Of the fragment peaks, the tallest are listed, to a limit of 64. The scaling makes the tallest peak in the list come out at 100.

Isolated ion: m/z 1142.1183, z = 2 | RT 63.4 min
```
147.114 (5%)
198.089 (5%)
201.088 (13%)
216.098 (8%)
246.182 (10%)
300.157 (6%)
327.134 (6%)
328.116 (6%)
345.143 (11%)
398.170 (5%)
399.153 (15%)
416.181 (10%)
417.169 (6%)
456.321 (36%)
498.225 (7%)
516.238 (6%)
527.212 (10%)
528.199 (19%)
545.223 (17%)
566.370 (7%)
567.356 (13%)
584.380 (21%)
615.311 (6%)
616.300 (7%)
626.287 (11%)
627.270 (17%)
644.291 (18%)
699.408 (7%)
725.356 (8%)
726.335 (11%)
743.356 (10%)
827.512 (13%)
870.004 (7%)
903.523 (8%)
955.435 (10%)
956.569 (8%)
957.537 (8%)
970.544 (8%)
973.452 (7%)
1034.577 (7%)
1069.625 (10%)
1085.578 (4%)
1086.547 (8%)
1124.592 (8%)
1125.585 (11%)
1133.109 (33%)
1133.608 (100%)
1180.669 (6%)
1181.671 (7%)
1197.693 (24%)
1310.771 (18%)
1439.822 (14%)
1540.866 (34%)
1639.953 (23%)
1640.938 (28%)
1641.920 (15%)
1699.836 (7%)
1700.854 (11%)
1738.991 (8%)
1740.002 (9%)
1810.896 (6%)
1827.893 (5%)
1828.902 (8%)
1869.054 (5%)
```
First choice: QSEAEVVTEIQLEKDQPLVK, secure, 99%
Formula: C99H167N25O36
Error: +9.4 ppm
Bonds covered: 16 of 19
Source protein: Mediator of DNA damage checkpoint protein 1 (MDC1, Q14676)
Observed mass: 2282.222 Da
Order taken from the database: Q1-S2, L12-E13, P17-L18
Identified fragments: prec-NH3++ = 1133.608 | y_4 = 456.321 | y_13 = 1540.866 | prec-H2O++ = 1133.109 | y_10 = 1197.693 | y_14 = 1639.953 | y_5 = 584.380 | b_5-NH3 = 528.199 | y_11 = 1310.771 | b_6 = 644.291 | b_5 = 545.223 | b_6-NH3 = 627.270 | b_4-NH3 = 399.153 | y_12 = 1439.822 | y_7 = 827.512 | int. EA = 201.088 | y_5-NH3 = 567.356 | b_3 = 345.143 | b_7-NH3 = 726.335 | b_6-H2O = 626.287 | y_9 = 1069.625 | b_4 = 416.181 | y_2 = 246.182 | b_9-H2O = 955.435 | b_7 = 743.356 | b_5-H2O = 527.212 | y_15 isotope = 1740.002 | b_2 = 216.098 | b_7-H2O = 725.356 | b_10 = 1086.547 | b_16 isotope = 1828.902 | y_15 = 1738.991 | y_10-NH3 isotope = 1181.671 | b_9 = 973.452 | b_15 = 1699.836 | y_6 = 699.408 | y_15++ = 870.004 | a_6 = 616.300 | y_18++ = 1034.577 | b_3-NH3 = 328.116 | b_16-NH3 = 1810.896 | b_3-H2O = 327.134 | y_10-NH3 = 1180.669 | int. AEV = 300.157 | b_16 = 1827.893 | y_1 = 147.114 | b_2-H2O = 198.089 | b_4-H2O = 398.170

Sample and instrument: Sample origin: Homo sapiens. For digestion, trypsin was used. Fragmented using HCD.